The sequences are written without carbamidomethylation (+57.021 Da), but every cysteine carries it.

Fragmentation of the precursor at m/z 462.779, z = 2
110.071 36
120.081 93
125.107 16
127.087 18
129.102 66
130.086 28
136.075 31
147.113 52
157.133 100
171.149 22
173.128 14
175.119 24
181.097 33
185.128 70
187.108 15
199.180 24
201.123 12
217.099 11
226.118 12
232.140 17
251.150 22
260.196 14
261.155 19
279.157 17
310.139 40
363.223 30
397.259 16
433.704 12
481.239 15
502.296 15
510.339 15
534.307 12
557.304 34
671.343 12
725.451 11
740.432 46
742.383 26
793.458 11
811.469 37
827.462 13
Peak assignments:
mz,ion
110.071,immonium H
129.102,y1-H2O+
130.086,y1-NH3+
147.113,y1+
157.133,a2+
185.128,b2+
260.196,y2+
397.259,y3+
481.239,internal-TELH
510.339,y4+
740.432,y6+
793.458,y7-H2O+
811.469,y7+
Ranking:
* IATELHLK [0.99]
Modifications: none
Formula: C42H73N11O12
Monoisotopic mass: 923.5440 Da
Neutral mass: 923.543 Da
Residues whose order the peaks leave open: T3-E4

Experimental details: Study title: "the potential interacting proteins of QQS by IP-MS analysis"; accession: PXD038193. Sample source (organism): Arabidopsis thaliana. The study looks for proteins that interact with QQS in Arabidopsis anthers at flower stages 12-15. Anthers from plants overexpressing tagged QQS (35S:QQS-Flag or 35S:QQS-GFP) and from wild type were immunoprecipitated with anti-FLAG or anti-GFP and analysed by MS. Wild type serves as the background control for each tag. The sample: material: anthers; time: flower stage 12-15; genotype: wild type; extract: anti-FLAG immunoprecipitation. Protein digestion was performed with trypsin. How were the spectra acquired? On LTQ, using HCD.